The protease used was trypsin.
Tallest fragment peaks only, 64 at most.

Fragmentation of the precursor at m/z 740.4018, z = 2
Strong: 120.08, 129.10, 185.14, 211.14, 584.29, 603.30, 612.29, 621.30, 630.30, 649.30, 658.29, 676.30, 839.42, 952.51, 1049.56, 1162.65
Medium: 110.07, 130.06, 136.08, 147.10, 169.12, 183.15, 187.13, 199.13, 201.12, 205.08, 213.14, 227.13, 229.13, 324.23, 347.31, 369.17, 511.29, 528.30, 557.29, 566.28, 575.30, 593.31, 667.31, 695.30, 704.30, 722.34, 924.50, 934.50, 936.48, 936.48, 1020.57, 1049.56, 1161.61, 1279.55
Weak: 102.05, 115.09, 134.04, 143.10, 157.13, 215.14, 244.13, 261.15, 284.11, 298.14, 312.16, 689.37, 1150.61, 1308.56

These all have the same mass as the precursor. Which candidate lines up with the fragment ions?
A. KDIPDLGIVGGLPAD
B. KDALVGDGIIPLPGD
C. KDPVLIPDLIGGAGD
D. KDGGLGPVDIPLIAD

Candidate D. The counts of b and y ions that match are 3 for A, 2 for B, 2 for C and 7 for D.

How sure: 0.99
Peak assignments: y1 = 134.04, y2 = 205.08, internal-PVD = 312.16, internal-IPL = 324.23, internal-GPVD = 369.17, y5 = 528.30, b9 = 839.42, b10-H2O = 934.50, b10 = 952.51, b11 = 1049.56, b12 = 1162.65